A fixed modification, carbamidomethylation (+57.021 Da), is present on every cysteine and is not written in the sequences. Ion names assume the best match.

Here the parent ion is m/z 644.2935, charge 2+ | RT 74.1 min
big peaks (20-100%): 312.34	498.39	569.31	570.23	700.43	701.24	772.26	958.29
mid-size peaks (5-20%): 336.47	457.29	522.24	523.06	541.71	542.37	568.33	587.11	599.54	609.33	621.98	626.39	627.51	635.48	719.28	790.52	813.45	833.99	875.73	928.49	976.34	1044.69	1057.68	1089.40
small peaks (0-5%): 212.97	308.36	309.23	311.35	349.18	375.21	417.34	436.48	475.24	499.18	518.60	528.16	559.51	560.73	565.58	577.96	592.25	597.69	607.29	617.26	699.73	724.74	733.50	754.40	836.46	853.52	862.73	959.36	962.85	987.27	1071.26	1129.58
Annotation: 312.34 = y2 +MR[Label:13C(6)] | 498.39 = y3 +W | 569.31 = y4 +A | 700.43 = y5 +M | 813.45 = y6 +L | 928.49 = y7 +D | 1057.68 = y8 +E | 475.24 = b4 | 719.28 = b6 +LM | 790.52 = b7 +A | 976.34 = b8 +W | 457.29 = b4-H2O | 772.26 = b7-H2O | 1089.40 = b9-H2O | 635.48 = prec-H2O²⁺ | 570.23 = y4+i
Sequences that fit:
  ETEDLMAWMR[Label:13C(6)]: high
Error: -0.5 ppm
Explained intensity: 59%
Cleavages seen: 7 of 9
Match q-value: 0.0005
Protein match: Heat shock protein 75 kDa, mitochondrial (Trap1, Q9CQN1)
Position in protein: 580-589
Observed mass: 1286.572 Da

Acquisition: In terms of species, the sample is from Mus musculus. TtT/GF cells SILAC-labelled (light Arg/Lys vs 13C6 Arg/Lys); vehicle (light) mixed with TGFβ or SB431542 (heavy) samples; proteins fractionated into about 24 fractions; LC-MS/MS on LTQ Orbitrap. Recorded for this sample: strain: TtT/GF; material: cultured cells; silac mix: vehicle (light) and SB431542 TGFβ receptor I inhibitor (heavy); fraction: fraction 2. The proteins had been digested by trypsin. Instrument: LTQ Orbitrap. Low-resolution MS/MS; allow 0.5 m/z on fragment masses.